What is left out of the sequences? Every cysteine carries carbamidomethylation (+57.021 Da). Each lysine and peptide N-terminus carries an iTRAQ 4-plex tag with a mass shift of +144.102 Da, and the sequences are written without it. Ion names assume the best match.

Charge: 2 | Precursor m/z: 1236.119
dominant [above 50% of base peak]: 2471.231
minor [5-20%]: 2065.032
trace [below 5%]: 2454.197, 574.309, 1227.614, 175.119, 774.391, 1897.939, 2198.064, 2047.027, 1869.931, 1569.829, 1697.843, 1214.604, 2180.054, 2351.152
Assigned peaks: y1 +R at 175.119; y4 +WNV at 574.309; y6 +AE at 774.391; y13 at 1569.829; y18 at 2065.032; y19 +D at 2180.054; b14 at 1697.843; b16 +AE at 1897.939; b18 +WN at 2198.064; y18-H2O at 2047.027; a16 at 1869.931; parent-NH3²⁺ at 1227.614; parent at 2471.231
Suggested sequence: FDSVTGELNVLINEAEWNVR with a sodium ion in place of a proton (+21.982 Da) (unlocalised) - tentative, 40%
Neutral mass: 2470.223 Da

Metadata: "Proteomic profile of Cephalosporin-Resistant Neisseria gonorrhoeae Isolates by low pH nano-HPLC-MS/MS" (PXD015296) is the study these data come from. This sample is of Neisseria gonorrhoeae origin. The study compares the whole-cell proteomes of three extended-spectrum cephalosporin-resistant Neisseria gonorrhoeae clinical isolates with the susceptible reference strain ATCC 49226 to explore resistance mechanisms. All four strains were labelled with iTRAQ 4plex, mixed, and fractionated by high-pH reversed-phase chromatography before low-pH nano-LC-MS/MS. Experimental condition: material: cells; medium: GC agar; time: 20 h growth; extract: whole-cell lysate, tryptic peptides; itraq channels: reference strain ATCC 49226 (114) and three cephalosporin-resistant clinical isolates (115, 116, 117). Protein cleavage by trypsin. Acquisition was done on Q Exactive.